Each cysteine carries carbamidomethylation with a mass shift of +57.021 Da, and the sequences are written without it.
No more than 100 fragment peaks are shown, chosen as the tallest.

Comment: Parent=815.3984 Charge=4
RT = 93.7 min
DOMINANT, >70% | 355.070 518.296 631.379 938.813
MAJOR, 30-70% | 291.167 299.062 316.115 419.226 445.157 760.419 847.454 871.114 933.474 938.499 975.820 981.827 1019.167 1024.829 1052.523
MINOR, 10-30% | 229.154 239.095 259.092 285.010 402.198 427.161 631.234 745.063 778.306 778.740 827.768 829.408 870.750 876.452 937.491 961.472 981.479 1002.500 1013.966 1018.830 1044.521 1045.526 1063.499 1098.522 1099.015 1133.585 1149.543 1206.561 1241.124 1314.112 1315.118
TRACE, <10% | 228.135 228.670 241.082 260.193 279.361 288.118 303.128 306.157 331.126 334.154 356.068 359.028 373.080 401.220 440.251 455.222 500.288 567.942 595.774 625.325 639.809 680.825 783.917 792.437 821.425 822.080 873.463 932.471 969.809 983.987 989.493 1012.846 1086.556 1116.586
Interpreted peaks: 291.167 (y3 +SGK); 419.226 (y4 +Q); 518.296 (y5 +V); 631.379 (y6 +L); 760.419 (y7 +E); 847.454 (y8 +S); 1133.585 (y11 +ATN); 873.463 (y16(2+)); 1002.500 (y18(2+) +EE); 745.063 (y20(3+) +KT); 778.740 (y21(3+) +T); 1241.124 (y22(2+) +F); 827.768 (y22(3+)); 938.813 (y24(3+) +WF); 981.827 (y25(3+) +E); 1024.829 (y26(3+) +E); 316.115 (b3 +DAE); 445.157 (b4 +E); 631.234 (b5 +W); 778.306 (b6 +F); 1013.966 (b16(2+)); 1063.499 (b17(2+) +V); 1099.015 (b18(2+) +A); 1149.543 (b19(2+) +T); 1206.561 (b20(2+) +N); 401.220 (y4-H2O); 402.198 (y4-NH3); 500.288 (y5-H2O); 1044.521 (y10-H2O); 1045.526 (y10-NH3); 288.118 (a3); 228.135 (VQ internal); 241.082 (EE-H2O internal); 259.092 (EE internal); 331.126 (NSE internal); 334.154 (WF internal)
Best candidate: DAEEWFFTKTEELN[Deamidated]REVATNSELVQSGK, 45% / DAEEWFFTKTEELNREVATNSELVQSGK via the M+1 peak, 40%
Protein match: Keratin, type I cytoskeletal 14 (KRT14, P02533)
Residues: 301-328
Protein's organism: Homo sapiens
Precursor neutral mass: 3257.564 Da

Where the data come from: Sampled organism(s): Homo sapiens. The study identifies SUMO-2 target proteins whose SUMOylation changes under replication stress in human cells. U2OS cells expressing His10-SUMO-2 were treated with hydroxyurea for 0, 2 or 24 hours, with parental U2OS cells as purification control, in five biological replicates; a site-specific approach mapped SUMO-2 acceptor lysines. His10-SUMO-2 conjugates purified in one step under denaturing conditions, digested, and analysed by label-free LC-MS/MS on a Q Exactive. Digestion enzyme: trypsin. Peptides were fragmented with HCD.